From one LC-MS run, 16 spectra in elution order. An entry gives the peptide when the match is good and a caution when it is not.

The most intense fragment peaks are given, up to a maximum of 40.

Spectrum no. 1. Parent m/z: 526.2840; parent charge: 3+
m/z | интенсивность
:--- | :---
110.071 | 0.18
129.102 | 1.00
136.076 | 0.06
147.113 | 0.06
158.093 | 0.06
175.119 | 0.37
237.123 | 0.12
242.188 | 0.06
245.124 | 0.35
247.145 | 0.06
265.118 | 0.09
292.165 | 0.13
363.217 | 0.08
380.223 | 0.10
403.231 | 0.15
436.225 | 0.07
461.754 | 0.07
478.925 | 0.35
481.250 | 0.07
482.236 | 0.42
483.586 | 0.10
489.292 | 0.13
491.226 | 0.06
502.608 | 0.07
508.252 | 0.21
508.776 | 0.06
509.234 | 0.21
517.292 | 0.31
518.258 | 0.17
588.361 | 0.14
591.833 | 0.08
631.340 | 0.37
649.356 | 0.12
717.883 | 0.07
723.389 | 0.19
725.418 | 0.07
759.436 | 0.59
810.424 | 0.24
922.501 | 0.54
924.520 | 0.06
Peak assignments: 129.102 is y1-H2O; 478.925 is y11^3; 110.071 is imm. H; 588.361 is y4; 489.292 is y3; 649.356 is y10^2; 591.833 is y9^2; 363.217 is y5^2; 717.883 is y11^2; 725.418 is y5; 147.113 is y1
Match: AAHDKDLTHVWRK [high]
Looks chimeric with: KYKLDVER, 2+, precursor 525.80. Ions: 175.119 is y1; 292.165 is b2; 403.231 is y3; 518.258 is y4; 631.340 is y5; 759.436 is y6; 922.501 is y7

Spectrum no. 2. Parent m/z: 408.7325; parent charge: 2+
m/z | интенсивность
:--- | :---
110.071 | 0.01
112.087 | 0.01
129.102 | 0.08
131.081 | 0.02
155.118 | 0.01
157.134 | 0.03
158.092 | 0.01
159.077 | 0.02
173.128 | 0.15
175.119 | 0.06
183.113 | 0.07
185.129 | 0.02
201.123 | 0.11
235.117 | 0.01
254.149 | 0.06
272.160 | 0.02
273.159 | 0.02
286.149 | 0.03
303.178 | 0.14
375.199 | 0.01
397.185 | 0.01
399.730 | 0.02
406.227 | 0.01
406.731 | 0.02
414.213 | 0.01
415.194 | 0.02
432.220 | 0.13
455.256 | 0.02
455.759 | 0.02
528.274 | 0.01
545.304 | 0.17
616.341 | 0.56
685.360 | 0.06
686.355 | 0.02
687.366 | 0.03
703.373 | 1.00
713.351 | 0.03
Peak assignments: 703.373 is y6; 616.341 is y5; 545.304 is y4; 173.128 is a2; 303.178 is y2; 432.220 is y3; 201.123 is b2; 183.113 is b2-H2O; 175.119 is y1; 254.149 is b3-H2O; 685.360 is y6-H2O; 286.149 is y2-NH3; 157.134 is internal-AL-CO; 272.160 is b3; 131.081 is internal-SA-CO; 273.159 is y4^2; 399.730 is prec-H2O^2; 185.129 is internal-AL; 159.077 is internal-SA; 415.194 is y3-NH3; 528.274 is y4-NH3; 158.092 is y1-NH3; 112.087 is imm. R-NH3; 414.213 is y3-H2O
Match: ISALEQR [very high]

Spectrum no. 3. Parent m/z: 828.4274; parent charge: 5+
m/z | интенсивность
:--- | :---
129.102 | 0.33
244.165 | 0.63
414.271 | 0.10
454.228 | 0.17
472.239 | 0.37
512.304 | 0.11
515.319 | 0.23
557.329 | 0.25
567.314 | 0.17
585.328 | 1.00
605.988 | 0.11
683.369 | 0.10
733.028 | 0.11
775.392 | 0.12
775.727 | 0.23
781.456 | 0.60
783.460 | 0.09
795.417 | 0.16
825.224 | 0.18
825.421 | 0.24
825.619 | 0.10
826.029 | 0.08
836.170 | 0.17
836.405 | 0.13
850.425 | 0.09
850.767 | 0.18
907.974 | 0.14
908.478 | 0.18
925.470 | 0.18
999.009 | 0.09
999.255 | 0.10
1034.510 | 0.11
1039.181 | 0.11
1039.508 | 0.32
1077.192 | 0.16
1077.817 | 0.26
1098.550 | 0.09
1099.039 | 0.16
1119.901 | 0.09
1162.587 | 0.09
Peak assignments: 585.328 is y6; 781.456 is y8; 129.102 is y1-H2O; 1039.508 is b28^3 iso1; 775.727 is b21^3 iso1; 925.470 is b25^3; 908.478 is y17^2 iso1; 795.417 is y15^2; 1077.192 is b29^3; 907.974 is y17^2; 775.392 is b21^3; 1039.181 is b28^3; 512.304 is y10^2; 1098.550 is b20^2; 1162.587 is b21^2; 1119.901 is b30^3; 850.425 is b23^3
Match: NARLPSSPEKDRLPETSGMEKPQPQPEDNKPVPAAAQK [low]

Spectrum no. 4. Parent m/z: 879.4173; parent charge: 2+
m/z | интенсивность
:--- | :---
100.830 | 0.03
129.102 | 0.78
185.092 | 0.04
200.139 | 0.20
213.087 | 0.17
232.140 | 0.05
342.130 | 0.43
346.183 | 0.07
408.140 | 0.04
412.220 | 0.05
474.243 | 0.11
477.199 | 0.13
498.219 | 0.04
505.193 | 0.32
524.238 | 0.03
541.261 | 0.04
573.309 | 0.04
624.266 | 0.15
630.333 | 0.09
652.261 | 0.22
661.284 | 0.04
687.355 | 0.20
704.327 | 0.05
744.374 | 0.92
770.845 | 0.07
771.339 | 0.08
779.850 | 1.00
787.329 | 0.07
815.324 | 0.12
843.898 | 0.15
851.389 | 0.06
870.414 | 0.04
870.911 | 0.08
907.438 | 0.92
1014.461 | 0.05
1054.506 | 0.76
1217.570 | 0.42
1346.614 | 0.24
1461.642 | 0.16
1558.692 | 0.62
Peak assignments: 779.850 is y14^2; 907.438 is y9; 744.374 is y8; 1054.506 is y10; 1558.692 is y14; 342.130 is internal-PDE; 1217.570 is y11; 505.193 is internal-PDEY; 1346.614 is y12; 652.261 is internal-PDEYF; 200.139 is b2; 687.355 is y7; 213.087 is internal-PD; 1461.642 is y13; 843.898 is y15^2; 815.324 is internal-PDEYFY; 474.243 is y4; 630.333 is y6; 771.339 is y14-NH3^2; 870.911 is prec-NH3^2; 770.845 is y14-H2O^2; 346.183 is y3; 851.389 is b7; 232.140 is y2; 412.220 is b4; 704.327 is b6; 1014.461 is b8; 870.414 is prec-H2O^2; 185.092 is internal-PD-CO; 541.261 is b5; 573.309 is y5; 408.140 is internal-DEY; 524.238 is b5-NH3
Match: AKPDEYFYGGGVQNGR [very high]

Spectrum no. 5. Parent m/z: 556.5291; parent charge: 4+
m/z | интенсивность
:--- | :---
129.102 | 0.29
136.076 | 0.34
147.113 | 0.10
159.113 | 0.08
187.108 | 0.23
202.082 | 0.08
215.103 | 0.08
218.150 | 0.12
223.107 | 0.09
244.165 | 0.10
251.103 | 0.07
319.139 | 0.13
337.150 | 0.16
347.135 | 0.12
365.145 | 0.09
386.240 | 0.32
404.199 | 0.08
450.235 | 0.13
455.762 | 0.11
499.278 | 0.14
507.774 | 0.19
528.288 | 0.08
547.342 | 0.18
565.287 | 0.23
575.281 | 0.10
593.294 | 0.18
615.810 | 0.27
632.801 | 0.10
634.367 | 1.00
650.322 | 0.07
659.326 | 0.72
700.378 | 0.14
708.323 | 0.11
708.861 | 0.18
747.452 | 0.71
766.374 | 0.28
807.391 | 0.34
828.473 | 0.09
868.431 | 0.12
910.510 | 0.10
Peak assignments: 659.326 is y12^2; 136.076 is imm. Y; 807.391 is b7; 386.240 is y4; 129.102 is y1-H2O; 766.374 is y14^2; 615.810 is y11^2; 187.108 is internal-SV; 565.287 is y10^2; 507.774 is y9^2; 708.861 is y13^2; 593.294 is b5; 700.378 is y6; 218.150 is y2; 147.113 is y1; 575.281 is b5-H2O; 223.107 is internal-YS-CO; 828.473 is y7; 159.113 is internal-SV-CO; 404.199 is b7^2; 215.103 is internal-VD; 251.103 is internal-YS; 650.322 is y12-H2O^2
Match: VKDYSVDVSTDGEKWQPAAK [very high]
Looks chimeric with: GGSYLSFRPK, 2+, precursor 556.30. Ions: 202.082 is b3; 244.165 is y2; 365.145 is b4; 634.367 is y5; 747.452 is y6; 868.431 is b8; 910.510 is y7

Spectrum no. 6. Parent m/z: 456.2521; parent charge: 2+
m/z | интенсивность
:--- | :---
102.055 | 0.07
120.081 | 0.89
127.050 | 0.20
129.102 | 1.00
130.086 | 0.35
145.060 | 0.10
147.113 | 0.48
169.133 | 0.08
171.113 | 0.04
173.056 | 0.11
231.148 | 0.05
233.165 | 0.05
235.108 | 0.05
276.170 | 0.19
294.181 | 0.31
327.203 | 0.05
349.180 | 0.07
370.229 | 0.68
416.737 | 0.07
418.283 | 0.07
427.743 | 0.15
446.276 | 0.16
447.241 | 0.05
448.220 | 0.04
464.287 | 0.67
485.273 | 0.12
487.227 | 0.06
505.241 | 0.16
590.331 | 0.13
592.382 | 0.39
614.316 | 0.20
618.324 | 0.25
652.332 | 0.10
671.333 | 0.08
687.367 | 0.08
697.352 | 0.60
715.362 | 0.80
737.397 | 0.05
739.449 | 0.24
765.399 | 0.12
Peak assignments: 129.102 is y1-H2O; 120.081 is imm. F; 370.229 is y6^2; 464.287 is y4; 147.113 is y1; 592.382 is y5; 130.086 is y1-NH3; 294.181 is y2; 618.324 is b6; 739.449 is y6; 276.170 is y2-H2O; 446.276 is y4-H2O; 505.241 is b5; 427.743 is y7^2; 590.331 is a6; 765.399 is b7; 173.056 is b2; 145.060 is a2; 487.227 is b5-H2O; 737.397 is a7; 171.113 is internal-GI; 448.220 is b4
Match: GDFKGIFK [very high]

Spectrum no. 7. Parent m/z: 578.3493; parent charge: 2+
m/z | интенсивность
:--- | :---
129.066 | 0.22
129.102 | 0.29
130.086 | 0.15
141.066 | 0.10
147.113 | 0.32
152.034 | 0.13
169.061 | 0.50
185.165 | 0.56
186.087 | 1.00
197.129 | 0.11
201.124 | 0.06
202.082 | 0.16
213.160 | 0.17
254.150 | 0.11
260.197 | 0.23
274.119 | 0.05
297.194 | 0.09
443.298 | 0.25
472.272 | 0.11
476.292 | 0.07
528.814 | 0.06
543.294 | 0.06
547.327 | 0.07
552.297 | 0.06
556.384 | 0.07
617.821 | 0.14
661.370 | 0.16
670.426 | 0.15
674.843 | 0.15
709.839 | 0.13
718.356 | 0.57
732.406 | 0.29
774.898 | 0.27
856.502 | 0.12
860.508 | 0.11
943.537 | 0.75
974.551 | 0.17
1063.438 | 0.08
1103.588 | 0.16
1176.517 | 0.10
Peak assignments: 943.537 is y8; 185.165 is a2; 147.113 is y1; 129.102 is y1-H2O; 443.298 is y4; 213.160 is b2; 130.086 is y1-NH3; 670.426 is y6; 856.502 is y7; 472.272 is y8^2; 297.194 is internal-PAK; 556.384 is y5; 528.814 is y9^2
Match: VISWNLPAKK [very high]
Looks chimeric with: GQISNMENKANACILK, 3+, precursor 578.63. Ions: 186.087 is b2; 260.197 is y2; 476.292 is y4; 547.327 is y5; 661.370 is y6; 732.406 is y7; 860.508 is y8; 974.551 is y9; 1103.588 is y10

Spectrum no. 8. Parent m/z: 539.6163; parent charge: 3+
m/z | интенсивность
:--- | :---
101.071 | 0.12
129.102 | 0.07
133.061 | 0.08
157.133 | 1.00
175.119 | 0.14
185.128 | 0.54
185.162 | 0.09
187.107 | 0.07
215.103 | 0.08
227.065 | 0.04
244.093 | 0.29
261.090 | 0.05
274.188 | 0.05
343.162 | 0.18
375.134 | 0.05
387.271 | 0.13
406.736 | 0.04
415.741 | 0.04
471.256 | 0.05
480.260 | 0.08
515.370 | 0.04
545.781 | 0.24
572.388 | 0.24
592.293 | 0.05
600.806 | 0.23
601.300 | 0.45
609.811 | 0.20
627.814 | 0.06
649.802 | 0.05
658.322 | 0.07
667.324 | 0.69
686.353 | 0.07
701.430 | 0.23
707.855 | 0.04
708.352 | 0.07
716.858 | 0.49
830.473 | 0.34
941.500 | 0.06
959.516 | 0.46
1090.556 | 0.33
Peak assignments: 157.133 is a2; 667.324 is y11^2; 185.128 is b2; 716.858 is y12^2; 959.516 is y8; 601.300 is y10-NH3^2; 830.473 is y7; 1090.556 is y9; 244.093 is internal-DQ; 572.388 is y5; 545.781 is y9^2; 600.806 is y10-H2O^2; 701.430 is y6; 609.811 is y10^2; 343.162 is internal-VDQ; 175.119 is y1; 387.271 is y3; 101.071 is imm. Q; 215.103 is internal-VD; 480.260 is y8^2; 658.322 is b6; 708.352 is y12-NH3^2; 187.107 is internal-VD-CO; 941.500 is y8-H2O; 375.134 is internal-DQM; 471.256 is y8-H2O^2; 274.188 is y2; 261.090 is internal-ME; 515.370 is y4; 707.855 is y12-H2O^2; 406.736 is y7-H2O^2; 415.741 is y7^2
Match: ALVDQMEEEGKLVR [very high]

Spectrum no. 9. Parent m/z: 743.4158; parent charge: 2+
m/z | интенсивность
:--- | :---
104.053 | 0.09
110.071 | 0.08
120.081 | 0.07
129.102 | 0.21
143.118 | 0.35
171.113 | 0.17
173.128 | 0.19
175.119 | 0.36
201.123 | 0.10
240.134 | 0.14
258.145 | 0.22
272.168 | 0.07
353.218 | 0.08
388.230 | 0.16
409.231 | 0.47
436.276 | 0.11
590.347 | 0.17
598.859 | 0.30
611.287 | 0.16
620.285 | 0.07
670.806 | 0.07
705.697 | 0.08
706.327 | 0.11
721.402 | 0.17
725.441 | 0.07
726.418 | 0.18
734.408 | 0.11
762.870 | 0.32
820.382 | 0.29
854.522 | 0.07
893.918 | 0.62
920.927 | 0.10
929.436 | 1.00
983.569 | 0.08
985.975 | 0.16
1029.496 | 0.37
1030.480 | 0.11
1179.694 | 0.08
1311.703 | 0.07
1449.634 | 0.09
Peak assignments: 929.436 is b10; 175.119 is y1; 598.859 is y11^2; 258.145 is internal-GSL; 590.347 is y11-NH3^2; 240.134 is internal-GSL-H2O; 436.276 is y8^2; 734.408 is prec-H2O^2; 104.053 is imm. M; 1311.703 is b13; 854.522 is y8-NH3
Match: TGMPVEGGSLRLLR [low]; alternatively TGMPVEGGSLRILR [low]

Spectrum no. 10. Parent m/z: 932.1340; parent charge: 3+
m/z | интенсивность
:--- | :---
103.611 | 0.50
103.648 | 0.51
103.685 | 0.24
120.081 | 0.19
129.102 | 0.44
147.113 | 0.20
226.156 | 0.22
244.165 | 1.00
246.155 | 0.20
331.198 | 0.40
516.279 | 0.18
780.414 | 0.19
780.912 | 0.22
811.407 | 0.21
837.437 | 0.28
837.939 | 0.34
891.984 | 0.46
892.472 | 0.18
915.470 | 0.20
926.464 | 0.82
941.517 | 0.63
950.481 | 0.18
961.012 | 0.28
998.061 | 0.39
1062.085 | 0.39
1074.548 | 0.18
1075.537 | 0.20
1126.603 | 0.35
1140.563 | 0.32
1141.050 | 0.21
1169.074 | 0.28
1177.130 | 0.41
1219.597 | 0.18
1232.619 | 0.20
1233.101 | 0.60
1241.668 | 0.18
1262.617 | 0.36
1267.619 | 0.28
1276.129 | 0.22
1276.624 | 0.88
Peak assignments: 244.165 is y2; 926.464 is prec-NH3^3; 129.102 is y1-H2O; 331.198 is y3; 837.939 is b14^2 iso1; 1267.619 is b22-NH3^2; 837.437 is b14^2; 226.156 is y2-H2O; 780.912 is b13^2 iso1; 1276.129 is b22^2; 1232.619 is b21^2; 147.113 is y1; 120.081 is imm. F; 780.414 is b13^2; 1074.548 is b18^2; 516.279 is y5; 950.481 is b16^2
Match: GFSRQETERLLLENPETFMGQSPK [high]

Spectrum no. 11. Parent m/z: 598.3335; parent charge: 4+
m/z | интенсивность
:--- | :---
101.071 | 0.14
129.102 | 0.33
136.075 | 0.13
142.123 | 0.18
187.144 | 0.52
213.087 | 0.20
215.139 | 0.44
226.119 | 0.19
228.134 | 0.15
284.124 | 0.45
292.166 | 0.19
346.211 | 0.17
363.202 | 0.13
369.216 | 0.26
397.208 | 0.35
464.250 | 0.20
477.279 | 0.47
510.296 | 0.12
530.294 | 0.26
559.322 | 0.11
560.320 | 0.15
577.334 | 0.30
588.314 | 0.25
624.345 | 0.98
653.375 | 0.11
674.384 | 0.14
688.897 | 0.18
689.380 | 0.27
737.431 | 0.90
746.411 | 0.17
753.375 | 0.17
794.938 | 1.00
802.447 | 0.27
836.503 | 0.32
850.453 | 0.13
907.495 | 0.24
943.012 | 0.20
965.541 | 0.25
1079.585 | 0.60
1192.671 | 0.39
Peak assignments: 794.938 is y14^2; 624.345 is y5; 737.431 is y6; 1079.585 is y9; 187.144 is a2; 477.279 is y4; 284.124 is internal-PDA; 215.139 is b2; 1192.671 is y10; 397.208 is internal-PDAI; 129.102 is y1-H2O; 836.503 is y7; 577.334 is b5; 802.447 is b7; 369.216 is y6^2; 530.294 is y14^3; 965.541 is y8; 907.495 is y16^2; 464.250 is internal-TYKA; 213.087 is internal-PD; 943.012 is y17^2; 226.119 is internal-PQ; 292.166 is internal-YK; 688.897 is y12^2; 746.411 is y13^2; 228.134 is internal-IN; 101.071 is imm. Q; 674.384 is b6; 136.075 is imm. Y; 363.202 is internal-YKA; 850.453 is y15-NH3^2; 653.375 is y11^2; 559.322 is b5-H2O
Match: LTYKAPQPDAIINEVIFSSRK [very high]

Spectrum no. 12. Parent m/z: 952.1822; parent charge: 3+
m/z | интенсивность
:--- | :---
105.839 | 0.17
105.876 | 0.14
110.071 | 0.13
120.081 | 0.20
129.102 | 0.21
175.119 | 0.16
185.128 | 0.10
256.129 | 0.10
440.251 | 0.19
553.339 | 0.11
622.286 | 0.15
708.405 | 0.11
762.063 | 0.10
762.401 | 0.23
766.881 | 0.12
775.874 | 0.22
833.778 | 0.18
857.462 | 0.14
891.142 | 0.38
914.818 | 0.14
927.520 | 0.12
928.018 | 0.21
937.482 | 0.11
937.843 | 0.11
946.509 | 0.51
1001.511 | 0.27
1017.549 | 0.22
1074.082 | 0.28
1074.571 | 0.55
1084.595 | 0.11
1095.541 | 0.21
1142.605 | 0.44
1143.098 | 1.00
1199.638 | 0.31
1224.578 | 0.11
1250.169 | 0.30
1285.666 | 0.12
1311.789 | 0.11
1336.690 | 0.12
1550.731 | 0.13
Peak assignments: 1143.098 is y20^2 iso1; 946.509 is prec-NH3^3; 1142.605 is y20^2; 1074.082 is y19^2; 1001.511 is y9; 928.018 is b17^2 iso1; 120.081 is imm. F; 440.251 is b5-H2O; 175.119 is y1; 110.071 is imm. H; 927.520 is b17^2; 708.405 is b7; 553.339 is b6-H2O; 185.128 is b2
Match: LATATIHNTTAVKRLFDEIAPLCAER [low]

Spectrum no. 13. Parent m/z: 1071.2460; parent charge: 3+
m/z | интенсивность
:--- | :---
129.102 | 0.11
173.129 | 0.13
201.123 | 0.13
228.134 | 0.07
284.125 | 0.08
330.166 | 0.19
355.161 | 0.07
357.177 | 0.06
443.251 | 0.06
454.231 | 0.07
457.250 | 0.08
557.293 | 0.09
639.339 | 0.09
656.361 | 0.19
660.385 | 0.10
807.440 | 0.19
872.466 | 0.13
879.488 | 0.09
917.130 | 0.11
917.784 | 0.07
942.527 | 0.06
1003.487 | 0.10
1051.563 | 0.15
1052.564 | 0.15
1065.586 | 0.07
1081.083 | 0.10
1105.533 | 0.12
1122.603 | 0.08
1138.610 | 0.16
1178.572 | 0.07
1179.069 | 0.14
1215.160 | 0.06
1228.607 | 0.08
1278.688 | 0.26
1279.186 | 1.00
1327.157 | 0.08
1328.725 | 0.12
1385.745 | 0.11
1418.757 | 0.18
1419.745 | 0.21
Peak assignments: 1278.688 is y25^2; 656.361 is b6; 807.440 is y7; 330.166 is b3; 1418.757 is y13; 1052.564 is b10; 1051.563 is y9; 201.123 is b2; 173.129 is a2; 129.102 is y1-H2O; 1081.083 is b22^2; 557.293 is b5; 639.339 is b6-NH3; 1122.603 is y10; 284.125 is internal-PEG; 228.134 is internal-GIG; 454.231 is internal-PEGIG; 443.251 is b4; 357.177 is internal-ELN
Match: SLELNVPEGIGLSGEKGIPAQAPFPGPYFVK [high]

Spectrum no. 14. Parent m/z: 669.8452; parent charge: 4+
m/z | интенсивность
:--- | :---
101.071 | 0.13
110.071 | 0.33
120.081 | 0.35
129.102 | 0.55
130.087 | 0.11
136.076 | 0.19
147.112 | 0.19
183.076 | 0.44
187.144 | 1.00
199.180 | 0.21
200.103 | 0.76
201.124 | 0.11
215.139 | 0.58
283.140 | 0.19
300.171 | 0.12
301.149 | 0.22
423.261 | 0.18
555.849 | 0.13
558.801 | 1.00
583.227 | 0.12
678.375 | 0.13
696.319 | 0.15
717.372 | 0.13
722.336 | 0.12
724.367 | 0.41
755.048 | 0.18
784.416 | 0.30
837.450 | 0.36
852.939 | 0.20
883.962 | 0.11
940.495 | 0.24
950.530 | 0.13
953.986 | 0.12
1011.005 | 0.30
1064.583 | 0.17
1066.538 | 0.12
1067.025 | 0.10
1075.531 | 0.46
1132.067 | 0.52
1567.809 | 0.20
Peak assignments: 187.144 is internal-TI-CO; 200.103 is b2; 215.139 is internal-TI; 129.102 is y1-H2O; 1132.067 is y18^2; 1075.531 is y17^2; 183.076 is b2-NH3; 724.367 is y5; 837.450 is y6; 110.071 is imm. H; 1011.005 is y16^2; 784.416 is y12^2; 301.149 is b3; 1567.809 is y12; 852.939 is y13^2; 136.076 is imm. Y; 147.112 is y1; 283.140 is b3-H2O; 423.261 is y3; 755.048 is y18^3; 1064.583 is y8; 101.071 is imm. Q; 678.375 is y10^2; 950.530 is y7; 300.171 is internal-LW; 953.986 is y15^2; 130.087 is y1-NH3; 1067.025 is y17-NH3^2
Match: AQTIIENCVHPDYKNILWDYLK [very high]

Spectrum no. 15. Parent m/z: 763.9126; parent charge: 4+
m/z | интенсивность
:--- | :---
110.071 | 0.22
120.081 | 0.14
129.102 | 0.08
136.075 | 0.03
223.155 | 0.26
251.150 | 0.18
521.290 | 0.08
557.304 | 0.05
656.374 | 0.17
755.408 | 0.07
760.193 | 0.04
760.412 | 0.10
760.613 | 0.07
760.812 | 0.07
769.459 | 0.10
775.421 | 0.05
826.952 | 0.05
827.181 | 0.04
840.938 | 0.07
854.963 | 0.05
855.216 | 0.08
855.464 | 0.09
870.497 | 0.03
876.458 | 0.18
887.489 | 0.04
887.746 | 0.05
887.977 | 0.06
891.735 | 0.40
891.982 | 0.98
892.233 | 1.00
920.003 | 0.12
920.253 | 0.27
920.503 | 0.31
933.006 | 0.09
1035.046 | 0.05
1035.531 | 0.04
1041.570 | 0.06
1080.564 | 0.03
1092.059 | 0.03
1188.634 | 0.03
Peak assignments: 876.458 is y17^2; 656.374 is b6; 120.081 is imm. F; 769.459 is b7; 933.006 is y18^2; 521.290 is b10^2; 129.102 is y1-H2O; 840.938 is y16^2; 1041.570 is b10; 1035.046 is y20^2; 775.421 is y15^2; 557.304 is b5; 1092.059 is y21^2; 1080.564 is y10; 1188.634 is b11; 870.497 is b8
Match: RITDAVITNGFLAMVDAAIKTGKCSETVK [high]

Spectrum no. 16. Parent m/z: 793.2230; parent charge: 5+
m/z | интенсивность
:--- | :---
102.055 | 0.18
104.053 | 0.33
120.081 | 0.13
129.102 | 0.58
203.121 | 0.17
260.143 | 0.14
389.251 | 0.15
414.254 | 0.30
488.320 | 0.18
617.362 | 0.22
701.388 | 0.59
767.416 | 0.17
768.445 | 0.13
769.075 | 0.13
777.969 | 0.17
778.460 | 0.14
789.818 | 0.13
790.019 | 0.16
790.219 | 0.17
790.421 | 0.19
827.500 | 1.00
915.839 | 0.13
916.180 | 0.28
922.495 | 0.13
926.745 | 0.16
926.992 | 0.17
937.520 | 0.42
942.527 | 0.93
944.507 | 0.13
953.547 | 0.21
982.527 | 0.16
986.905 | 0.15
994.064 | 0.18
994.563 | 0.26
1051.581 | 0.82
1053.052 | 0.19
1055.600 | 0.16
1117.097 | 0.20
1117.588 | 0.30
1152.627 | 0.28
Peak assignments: 827.500 is y7; 942.527 is y8; 1051.581 is b19^2; 701.388 is b19^3; 937.520 is b17^2; 104.053 is imm. M; 414.254 is y7^2; 994.563 is b18^2 iso1; 617.362 is y5; 1117.097 is b20^2; 488.320 is y4; 102.055 is imm. E; 994.064 is b18^2; 203.121 is a2; 389.251 is y3
Match: VMLDGKRSLAERIVYAAIDMANEGTDSIDPLEVITR [high]

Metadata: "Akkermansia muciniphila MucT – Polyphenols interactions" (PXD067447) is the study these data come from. The biological material was derived from Akkermansia muciniphila ATCC BAA-835. Sample details: strain: MucT (ATCC BAA-835); material: cells; medium: basal medium; treatment: vehicle control; time: 12 h. The digest was prepared with trypsin. Acquisition details: instrument Orbitrap Exploris 480, fragmentation HCD.